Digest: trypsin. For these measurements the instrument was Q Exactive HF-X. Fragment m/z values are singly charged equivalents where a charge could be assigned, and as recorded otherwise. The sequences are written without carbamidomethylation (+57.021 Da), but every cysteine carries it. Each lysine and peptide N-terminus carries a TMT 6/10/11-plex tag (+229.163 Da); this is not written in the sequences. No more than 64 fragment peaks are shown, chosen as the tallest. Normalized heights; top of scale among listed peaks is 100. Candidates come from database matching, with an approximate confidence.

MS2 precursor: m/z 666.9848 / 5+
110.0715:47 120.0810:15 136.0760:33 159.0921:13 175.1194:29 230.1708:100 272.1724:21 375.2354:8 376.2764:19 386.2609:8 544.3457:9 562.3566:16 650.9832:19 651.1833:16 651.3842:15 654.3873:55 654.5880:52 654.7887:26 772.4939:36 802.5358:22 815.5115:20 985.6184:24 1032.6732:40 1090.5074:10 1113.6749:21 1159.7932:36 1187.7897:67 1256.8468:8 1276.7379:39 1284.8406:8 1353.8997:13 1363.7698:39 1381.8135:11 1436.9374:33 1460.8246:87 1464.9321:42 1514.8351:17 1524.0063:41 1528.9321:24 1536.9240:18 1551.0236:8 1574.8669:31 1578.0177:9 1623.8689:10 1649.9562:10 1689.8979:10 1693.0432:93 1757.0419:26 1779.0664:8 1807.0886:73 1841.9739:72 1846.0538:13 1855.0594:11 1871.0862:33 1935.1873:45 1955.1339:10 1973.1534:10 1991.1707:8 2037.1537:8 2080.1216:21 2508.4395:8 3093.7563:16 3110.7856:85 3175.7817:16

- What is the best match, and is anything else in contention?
  GKWKPPM(ox)IDNPSYQGIWKPR (confident, 99%)

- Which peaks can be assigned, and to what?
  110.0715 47 unassigned
120.0810 15 unassigned
136.0760 33 immonium Y
159.0921 13 immonium W
175.1194 29 y1
230.1708 100 tag ion
272.1724 21 y2
375.2354 8 unassigned
376.2764 19 unassigned
386.2609 8 unassigned
544.3457 9 unassigned
562.3566 16 unassigned
650.9832 19 unassigned
651.1833 16 unassigned
651.3842 15 unassigned
654.3873 55 unassigned
654.5880 52 unassigned
654.7887 26 unassigned
772.4939 36 unassigned
802.5358 22 a3
815.5115 20 y4
985.6184 24 y6
1032.6732 40 unassigned
1090.5074 10 unassigned
1113.6749 21 y7
1159.7932 36 a4
1187.7897 67 b4
1256.8468 8 a5
1276.7379 39 y8
1284.8406 8 b5
1353.8997 13 unassigned
1363.7698 39 y9
1381.8135 11 unassigned
1436.9374 33 unassigned
1460.8246 87 y10
1464.9321 42 b7-CH4SO
1514.8351 17 unassigned
1524.0063 41 unassigned
1528.9321 24 b7
1536.9240 18 unassigned
1551.0236 8 unassigned
1574.8669 31 y11
1578.0177 9 b8-CH4SO
1623.8689 10 unassigned
1649.9562 10 unassigned
1689.8979 10 y12
1693.0432 93 b9-CH4SO
1757.0419 26 b9
1779.0664 8 unassigned
1807.0886 73 b10-CH4SO
1841.9739 72 unassigned
1846.0538 13 unassigned
1855.0594 11 unassigned
1871.0862 33 b10
1935.1873 45 unassigned
1955.1339 10 unassigned
1973.1534 10 unassigned
1991.1707 8 b12-CH4SO
2037.1537 8 b12-H2O
2080.1216 21 y16-CH4SO
2508.4395 8 unassigned
3093.7563 16 unassigned
3110.7856 85 unassigned
3175.7817 16 unassigned

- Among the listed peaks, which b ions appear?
  b4, b5, b7, b9 and b10.

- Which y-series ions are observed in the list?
  y1, y2, y4, y6, y7, y8, y9, y10, y11 and y12.